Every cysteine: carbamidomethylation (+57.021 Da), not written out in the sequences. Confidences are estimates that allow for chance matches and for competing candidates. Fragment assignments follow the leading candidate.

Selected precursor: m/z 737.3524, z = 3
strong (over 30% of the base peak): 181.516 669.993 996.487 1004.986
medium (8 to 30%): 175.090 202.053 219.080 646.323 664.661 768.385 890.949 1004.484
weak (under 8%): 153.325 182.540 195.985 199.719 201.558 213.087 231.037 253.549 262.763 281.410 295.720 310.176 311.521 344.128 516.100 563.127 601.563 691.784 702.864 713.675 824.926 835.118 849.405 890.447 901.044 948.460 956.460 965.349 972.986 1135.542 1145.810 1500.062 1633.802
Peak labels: b(2) 219.080; y(2) 310.176; int(PDM) 344.128; y(13)++ 646.323; y(19)+++ 664.661; y(14)++ 702.864; y(20)+++ 713.675; y(15)++ 768.385; y(16)++ 824.926; y(17)++ 890.447; y(17)++ isotope 890.949; y(19)++ 996.487; y(12) 1135.542
Possible peptides:
  AM(ox)PDMLMIRPAGGNETAGAYK	90%
Mods: oxidation on M2 | Chemical formula: C93H152N26O30S3 | Error: +1.1 ppm | Backbone bonds with an ion: 9 of 20 | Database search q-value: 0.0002 | Measured neutral mass: 2209.035 Da | Order taken from the database: P3-D4, P10-A19, Y20-K21

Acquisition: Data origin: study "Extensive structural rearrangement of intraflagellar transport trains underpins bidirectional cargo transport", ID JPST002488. The sample was taken from Chlamydomonas reinhardtii. The sample: strain: CC-4422 (dhc1b-3, mt+); genotype: dhc1b-3 temperature-sensitive dynein-2 heavy chain mutant; material: cilia; treatment: 34 °C for 10 hours, in situ DSSO cross-linking; medium: Tris-acetate-phosphate (TAP); extract: DSSO cross-linked peptides, size exclusion chromatography fraction; fraction: SEC C4. Proteins were cut into peptides with trypsin. Recorded on Orbitrap Eclipse.